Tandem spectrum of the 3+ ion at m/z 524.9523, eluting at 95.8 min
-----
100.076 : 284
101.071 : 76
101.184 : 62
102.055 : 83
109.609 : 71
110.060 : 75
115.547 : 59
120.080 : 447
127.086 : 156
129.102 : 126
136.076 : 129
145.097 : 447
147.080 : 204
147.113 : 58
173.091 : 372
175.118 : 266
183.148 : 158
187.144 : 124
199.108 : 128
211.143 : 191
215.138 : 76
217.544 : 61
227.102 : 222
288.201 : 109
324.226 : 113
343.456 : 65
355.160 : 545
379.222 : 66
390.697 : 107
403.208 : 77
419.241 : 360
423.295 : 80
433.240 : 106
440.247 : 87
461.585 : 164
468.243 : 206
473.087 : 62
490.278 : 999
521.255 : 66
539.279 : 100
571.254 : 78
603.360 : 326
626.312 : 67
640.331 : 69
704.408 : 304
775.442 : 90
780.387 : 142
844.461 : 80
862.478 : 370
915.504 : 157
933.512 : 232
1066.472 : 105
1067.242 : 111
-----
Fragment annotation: [(175.118, "y1"), (288.201, "y2"), (419.241, "y3"), (490.278, "y4"), (603.360, "y5"), (704.408, "y6"), (775.442, "y7"), (862.478, "y8"), (933.512, "y9"), (173.091, "b2"), (640.331, "b6"), (379.222, "y7-18^2"), (844.461, "y8-18"), (915.504, "y9-18"), (780.387, "b8-18"), (145.097, "a2"), (187.144, "internal TL-28"), (199.108, "internal TP"), (215.138, "internal TL"), (227.102, "internal PE"), (355.160, "internal PEQ"), (468.243, "internal PEQI"), (539.279, "internal PEQIA"), (626.312, "internal PEQIAS"), (101.071, "immonium Q"), (102.055, "immonium E")]
Best match: ATPEQIASATLAMLR [0.99]
Mods: none
Precursor error: +0.6 ppm
Matched intensity: 65%
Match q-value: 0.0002
Neutral mass: 1571.835 Da
Residues whose order the peaks leave open: A1-T2, P3-I6

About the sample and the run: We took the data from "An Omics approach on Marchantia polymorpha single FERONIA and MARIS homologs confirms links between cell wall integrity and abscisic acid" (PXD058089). The sample comes from Marchantia polymorpha. The sample: run type: fraction series; material: thallus with rhizoids; pooled conditions: Tak-1, Tak-2, Mpfer-1, Mpmri-1; extract: strong cation exchange fractionation; fraction: SCX fraction 7. Proteins were cut into peptides with trypsin. Instrument used: Q Exactive Plus. Fragmentation used: HCD.